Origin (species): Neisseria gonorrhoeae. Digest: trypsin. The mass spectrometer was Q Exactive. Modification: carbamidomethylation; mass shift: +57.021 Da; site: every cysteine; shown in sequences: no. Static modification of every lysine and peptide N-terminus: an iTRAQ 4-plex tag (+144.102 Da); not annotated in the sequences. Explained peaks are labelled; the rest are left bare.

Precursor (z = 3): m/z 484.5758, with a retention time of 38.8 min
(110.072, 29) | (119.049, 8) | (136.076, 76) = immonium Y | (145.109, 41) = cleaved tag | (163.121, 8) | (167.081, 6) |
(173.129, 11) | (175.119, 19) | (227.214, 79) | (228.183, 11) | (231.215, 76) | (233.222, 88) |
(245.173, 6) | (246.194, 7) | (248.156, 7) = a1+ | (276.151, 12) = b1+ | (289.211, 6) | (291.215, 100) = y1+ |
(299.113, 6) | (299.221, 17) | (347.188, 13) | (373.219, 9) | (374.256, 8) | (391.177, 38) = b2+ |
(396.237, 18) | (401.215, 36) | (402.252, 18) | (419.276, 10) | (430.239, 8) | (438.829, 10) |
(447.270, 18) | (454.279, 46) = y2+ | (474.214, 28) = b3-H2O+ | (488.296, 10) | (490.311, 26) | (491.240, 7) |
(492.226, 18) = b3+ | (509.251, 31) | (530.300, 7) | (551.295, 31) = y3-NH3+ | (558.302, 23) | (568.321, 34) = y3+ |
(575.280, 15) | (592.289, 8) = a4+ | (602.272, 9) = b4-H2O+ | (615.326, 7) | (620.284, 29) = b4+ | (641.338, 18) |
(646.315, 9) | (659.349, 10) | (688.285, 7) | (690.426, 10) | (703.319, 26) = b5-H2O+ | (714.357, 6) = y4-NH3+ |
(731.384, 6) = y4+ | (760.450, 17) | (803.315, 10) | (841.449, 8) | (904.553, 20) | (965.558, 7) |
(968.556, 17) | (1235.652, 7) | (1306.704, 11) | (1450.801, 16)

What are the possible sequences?
1) MDTQTYNYK (0.99)

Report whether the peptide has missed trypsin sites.
No missed sites.

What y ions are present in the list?
y1, y2, y3 and y4.

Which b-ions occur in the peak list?
b1, b2, b3 and b4.